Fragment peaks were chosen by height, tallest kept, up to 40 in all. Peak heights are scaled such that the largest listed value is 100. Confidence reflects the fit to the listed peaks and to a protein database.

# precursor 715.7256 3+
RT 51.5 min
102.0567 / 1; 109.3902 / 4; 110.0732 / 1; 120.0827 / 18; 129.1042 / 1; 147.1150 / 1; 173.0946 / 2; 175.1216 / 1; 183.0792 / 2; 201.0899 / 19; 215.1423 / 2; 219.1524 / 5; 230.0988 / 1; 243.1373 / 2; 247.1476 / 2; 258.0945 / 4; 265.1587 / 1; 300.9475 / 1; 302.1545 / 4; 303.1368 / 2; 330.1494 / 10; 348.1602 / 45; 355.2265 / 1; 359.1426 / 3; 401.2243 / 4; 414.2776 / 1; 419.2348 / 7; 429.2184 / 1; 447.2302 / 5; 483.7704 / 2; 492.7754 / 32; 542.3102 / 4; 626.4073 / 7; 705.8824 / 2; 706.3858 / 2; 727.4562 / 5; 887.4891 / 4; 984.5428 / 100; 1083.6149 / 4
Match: LEEITAGNVIIDGKDLTDTK
Match confidence: low
Measured neutral mass: 2144.155 Da
Peak assignments:
y1: 147.1150
y3-H2O++: 173.0946
a2: 215.1423
b2: 243.1373
y17++: 887.4891

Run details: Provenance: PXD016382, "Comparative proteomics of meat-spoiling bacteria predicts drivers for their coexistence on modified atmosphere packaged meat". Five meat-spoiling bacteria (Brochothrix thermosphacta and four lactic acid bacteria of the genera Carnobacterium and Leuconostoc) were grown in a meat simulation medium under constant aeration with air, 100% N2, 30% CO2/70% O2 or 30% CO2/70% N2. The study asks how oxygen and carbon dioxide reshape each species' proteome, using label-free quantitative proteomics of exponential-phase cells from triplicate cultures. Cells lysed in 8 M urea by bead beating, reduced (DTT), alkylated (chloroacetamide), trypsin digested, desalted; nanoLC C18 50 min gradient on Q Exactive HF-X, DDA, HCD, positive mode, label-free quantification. Conditions of this sample: material: bacterial cells; medium: meat simulation medium; time: exponential growth phase. Cleaved with trypsin. How were the spectra acquired? On Q Exactive HF-X, using HCD.